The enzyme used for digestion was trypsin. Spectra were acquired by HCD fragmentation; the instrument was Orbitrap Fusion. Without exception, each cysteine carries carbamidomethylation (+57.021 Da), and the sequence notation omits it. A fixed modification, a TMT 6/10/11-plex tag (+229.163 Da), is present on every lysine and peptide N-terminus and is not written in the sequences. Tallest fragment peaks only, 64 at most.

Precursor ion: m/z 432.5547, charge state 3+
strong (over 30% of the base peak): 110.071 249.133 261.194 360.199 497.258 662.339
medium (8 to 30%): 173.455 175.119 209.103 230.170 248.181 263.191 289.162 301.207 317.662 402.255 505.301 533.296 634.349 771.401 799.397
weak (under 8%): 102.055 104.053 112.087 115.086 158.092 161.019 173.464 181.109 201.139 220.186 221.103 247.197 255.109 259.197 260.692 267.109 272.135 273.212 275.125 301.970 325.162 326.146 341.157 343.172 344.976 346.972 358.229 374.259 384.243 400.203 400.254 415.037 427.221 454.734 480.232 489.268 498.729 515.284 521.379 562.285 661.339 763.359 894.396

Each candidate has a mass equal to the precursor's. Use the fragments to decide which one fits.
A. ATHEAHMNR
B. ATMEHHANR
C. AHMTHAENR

B, namely ATMEHHANR. How many b and y ions does each candidate match? 5 for A, 14 for B and 3 for C.

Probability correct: 99%
Fragment ions: 175.12 = y1; 289.16 = y2; 360.20 = y3; 497.26 = y4; 249.13 = y4^2; 317.66 = y5^2; 763.36 = y6; 894.40 = y7; 301.21 = b1; 402.26 = b2; 533.30 = b3; 662.34 = b4; 799.40 = b5; 400.20 = b5^2; 158.09 = y1-17; 272.14 = y2-17; 343.17 = y3-17; 480.23 = y4-17; 384.24 = b2-18; 515.28 = b3-18; 273.21 = a1; 374.26 = a2; 505.30 = a3; 771.40 = a5; 181.11 = internal-HA-28; 209.10 = internal-HA; 267.11 = internal-EH; 275.13 = internal-HH; 102.06 = imm. E; 104.05 = imm. M; 110.07 = imm. H; 112.09 = imm. R-17; 230.17 = cleaved tag